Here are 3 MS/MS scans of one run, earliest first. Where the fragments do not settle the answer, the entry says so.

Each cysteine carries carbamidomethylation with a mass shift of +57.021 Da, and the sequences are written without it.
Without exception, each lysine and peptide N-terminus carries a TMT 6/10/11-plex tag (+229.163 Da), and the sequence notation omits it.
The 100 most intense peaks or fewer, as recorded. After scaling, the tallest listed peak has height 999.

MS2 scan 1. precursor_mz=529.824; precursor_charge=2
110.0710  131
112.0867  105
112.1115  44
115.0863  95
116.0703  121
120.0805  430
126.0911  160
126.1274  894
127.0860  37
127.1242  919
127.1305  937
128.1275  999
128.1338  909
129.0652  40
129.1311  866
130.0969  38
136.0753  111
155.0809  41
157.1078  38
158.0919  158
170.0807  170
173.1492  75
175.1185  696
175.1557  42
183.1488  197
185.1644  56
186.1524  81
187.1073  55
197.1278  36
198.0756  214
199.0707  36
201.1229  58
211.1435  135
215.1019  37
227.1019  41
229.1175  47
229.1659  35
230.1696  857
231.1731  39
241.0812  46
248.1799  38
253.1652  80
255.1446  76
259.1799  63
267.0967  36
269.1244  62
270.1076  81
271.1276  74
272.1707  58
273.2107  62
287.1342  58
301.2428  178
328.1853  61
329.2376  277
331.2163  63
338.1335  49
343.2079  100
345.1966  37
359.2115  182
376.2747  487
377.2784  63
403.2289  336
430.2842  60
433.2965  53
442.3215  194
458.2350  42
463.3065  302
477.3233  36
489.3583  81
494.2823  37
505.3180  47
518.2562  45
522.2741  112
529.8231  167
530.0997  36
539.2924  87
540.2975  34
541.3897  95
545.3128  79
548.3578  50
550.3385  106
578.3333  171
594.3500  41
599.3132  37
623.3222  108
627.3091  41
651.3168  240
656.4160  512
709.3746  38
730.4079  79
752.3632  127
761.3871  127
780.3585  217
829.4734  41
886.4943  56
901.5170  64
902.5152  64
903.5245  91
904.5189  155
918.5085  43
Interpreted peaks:
| m/z | ion |
|---|---|
| 175.1185 | y1 |
| 403.2289 | y3 |
| 518.2562 | y4 |
| 730.4079 | y6 |
| 329.2376 | b1 |
| 442.3215 | b2 |
| 541.3897 | b3 |
| 656.4160 | b4 |
| 157.1078 | y1-18 |
| 158.0919 | y1-17 |
| 287.1342 | y2-17 |
| 599.3132 | y5-18 |
| 301.2428 | a1 |
| 529.8231 | prec^2 |
| 328.1853 | int. LVD |
| 112.0867 | imm R-17 |
| 230.1696 | tag ion |
| 126.1274 | tag reporter |
| 127.1242 | tag reporter |
| 127.1305 | tag reporter |
| 128.1275 | tag reporter |
| 128.1338 | tag reporter |
| 129.1311 | tag reporter |
| 231.1731 | tag ion+i |
Suggested sequence: VLVDVER (prob. 70%)

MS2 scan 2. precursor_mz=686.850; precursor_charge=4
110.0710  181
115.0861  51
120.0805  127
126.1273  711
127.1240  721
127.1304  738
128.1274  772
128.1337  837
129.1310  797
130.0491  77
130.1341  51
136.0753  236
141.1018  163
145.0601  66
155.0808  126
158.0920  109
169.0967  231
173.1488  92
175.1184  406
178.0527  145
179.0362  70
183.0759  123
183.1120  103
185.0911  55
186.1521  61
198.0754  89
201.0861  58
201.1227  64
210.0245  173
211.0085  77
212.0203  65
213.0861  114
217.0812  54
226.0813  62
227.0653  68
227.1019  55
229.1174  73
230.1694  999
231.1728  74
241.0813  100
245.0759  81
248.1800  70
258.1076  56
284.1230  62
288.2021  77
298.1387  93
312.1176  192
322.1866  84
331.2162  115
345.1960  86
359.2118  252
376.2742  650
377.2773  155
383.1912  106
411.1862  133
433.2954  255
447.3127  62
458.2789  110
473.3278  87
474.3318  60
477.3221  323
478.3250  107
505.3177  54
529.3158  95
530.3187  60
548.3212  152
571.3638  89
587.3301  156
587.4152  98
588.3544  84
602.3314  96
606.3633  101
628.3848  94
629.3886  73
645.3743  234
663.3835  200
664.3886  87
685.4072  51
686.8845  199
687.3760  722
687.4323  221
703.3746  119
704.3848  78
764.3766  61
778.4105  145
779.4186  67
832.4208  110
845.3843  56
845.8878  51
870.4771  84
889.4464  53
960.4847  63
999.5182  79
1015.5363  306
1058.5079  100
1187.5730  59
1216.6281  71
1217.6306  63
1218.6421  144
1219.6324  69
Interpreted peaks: none made
Suggested sequence: no confident match

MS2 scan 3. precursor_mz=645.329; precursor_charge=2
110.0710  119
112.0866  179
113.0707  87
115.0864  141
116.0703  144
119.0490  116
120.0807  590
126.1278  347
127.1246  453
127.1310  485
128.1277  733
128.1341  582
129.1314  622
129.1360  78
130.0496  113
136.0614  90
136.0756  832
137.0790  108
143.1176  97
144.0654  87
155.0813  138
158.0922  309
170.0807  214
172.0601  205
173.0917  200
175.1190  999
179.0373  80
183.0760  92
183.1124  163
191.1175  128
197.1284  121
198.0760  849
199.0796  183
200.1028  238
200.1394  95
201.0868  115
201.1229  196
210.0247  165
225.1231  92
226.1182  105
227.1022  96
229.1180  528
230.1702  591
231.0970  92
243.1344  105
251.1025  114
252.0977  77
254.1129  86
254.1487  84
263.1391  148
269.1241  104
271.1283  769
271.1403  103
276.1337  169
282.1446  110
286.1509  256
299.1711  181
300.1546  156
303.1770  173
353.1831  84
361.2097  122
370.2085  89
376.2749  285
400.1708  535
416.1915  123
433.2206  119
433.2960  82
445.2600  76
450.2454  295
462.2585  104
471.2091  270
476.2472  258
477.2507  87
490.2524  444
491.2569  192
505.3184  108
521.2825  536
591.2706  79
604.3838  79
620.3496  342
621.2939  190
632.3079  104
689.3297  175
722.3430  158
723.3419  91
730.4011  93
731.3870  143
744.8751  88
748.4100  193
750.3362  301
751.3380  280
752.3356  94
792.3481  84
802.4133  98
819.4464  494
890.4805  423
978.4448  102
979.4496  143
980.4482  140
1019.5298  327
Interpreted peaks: none made
Suggested sequence: none found
Part of the spectrum fits: MEMELDYAEDATER (3+), giving y1 175.1190, y4 476.2472, b2 490.2524, y5 591.2706, b3 621.2939, b4 750.3362, b6 978.4448

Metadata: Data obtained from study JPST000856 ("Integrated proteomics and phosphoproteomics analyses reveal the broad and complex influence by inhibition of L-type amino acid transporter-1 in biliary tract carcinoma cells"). Organism(s): Homo sapiens. Sample details: strain: HuCCT1; material: biliary tract cancer cells; extract: whole proteome. Protease: trypsin. The mass spectrometer used for acquisition was Q Exactive.